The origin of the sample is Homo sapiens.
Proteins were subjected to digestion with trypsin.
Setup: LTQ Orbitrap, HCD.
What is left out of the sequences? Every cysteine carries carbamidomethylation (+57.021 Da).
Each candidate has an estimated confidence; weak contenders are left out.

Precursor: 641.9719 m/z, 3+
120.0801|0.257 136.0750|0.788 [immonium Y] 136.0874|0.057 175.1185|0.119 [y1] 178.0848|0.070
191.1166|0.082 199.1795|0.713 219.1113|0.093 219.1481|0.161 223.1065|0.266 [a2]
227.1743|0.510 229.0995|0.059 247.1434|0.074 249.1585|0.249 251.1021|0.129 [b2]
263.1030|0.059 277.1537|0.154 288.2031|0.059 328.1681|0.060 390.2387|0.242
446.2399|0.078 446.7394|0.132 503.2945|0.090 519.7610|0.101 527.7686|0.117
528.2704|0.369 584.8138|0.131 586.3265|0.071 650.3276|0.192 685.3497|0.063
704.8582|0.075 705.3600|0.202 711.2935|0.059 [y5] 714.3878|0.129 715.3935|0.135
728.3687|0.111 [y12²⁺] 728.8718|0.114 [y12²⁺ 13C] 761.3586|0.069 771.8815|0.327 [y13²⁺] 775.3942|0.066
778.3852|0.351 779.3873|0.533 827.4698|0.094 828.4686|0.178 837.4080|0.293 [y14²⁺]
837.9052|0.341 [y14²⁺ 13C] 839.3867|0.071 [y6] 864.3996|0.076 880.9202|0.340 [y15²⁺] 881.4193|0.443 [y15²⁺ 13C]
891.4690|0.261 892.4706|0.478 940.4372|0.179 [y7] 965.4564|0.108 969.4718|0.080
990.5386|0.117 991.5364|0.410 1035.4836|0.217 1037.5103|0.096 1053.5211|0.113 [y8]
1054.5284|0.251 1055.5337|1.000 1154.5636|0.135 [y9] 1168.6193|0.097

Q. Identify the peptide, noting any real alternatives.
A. YSMSSTLTLTKDEYER (very high, 99%)